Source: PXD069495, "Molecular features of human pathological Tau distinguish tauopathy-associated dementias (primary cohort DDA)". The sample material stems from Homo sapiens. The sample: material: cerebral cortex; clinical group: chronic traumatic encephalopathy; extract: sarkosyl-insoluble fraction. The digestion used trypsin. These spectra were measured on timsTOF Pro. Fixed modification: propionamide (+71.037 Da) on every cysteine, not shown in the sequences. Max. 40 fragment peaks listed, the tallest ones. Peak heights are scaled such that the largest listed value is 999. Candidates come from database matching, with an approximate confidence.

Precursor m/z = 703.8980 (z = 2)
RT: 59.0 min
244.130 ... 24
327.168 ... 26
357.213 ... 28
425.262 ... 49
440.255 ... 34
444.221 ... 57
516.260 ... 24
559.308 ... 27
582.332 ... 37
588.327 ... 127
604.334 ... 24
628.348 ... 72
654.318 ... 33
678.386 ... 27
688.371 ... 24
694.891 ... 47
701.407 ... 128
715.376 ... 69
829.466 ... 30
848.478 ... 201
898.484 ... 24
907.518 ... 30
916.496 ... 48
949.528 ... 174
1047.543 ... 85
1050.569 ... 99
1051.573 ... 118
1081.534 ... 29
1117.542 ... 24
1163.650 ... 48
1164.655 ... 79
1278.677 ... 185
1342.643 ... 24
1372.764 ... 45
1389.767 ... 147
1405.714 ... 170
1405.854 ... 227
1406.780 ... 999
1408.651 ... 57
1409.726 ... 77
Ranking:
#1 KDLTTFLYHLR 0.99
Mods: none
Molecular formula: C66H103N17O17
Calculated monoisotopic mass: 1405.7718 Da
Error: +6.9 ppm
Share of listed intensity explained: 62%
Observed mass: 1405.781 Da
Assigned peaks:
mz,ion
425.262,y3
588.327,y4
701.407,y5
848.478,y6
949.528,y7
1050.569,y8
1163.650,y9
582.332,y9++
1278.677,y10
244.130,b2
357.213,b3
559.308,b5
440.255,b4-H2O
688.371,b6-H2O
694.891,prec-H2O++
1406.780,prec
1051.573,y8 M+1